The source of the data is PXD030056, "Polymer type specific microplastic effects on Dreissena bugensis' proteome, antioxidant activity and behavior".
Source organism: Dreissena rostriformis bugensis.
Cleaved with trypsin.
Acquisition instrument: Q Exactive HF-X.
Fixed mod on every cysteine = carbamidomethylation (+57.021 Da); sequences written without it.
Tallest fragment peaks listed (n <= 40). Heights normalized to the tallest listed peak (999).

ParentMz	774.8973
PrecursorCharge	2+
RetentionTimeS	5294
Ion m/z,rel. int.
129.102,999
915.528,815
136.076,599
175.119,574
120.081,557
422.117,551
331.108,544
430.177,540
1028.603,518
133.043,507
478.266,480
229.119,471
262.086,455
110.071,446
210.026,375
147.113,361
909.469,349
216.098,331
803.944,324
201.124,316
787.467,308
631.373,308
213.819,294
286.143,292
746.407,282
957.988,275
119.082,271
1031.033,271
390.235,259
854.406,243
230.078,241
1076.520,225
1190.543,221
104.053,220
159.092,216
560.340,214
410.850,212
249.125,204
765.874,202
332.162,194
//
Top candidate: TCCVIGAGVAGLAATK
Conf.: confident
Modified residues: only the fixed ones; Elemental formula: C64H113N19O21S2; Theoretical neutral mass: 1547.7800 Da; Explained intensity: 35%
Fragment matches: 129.102: y1-H2O+; 133.043: immonium C(cam); 147.113: y1+; 262.086: b2+; 390.235: y4+; 422.117: b3+; 560.340: y6+; 631.373: y7+; 787.467: y9+; 915.528: y11+; 1028.603: y12+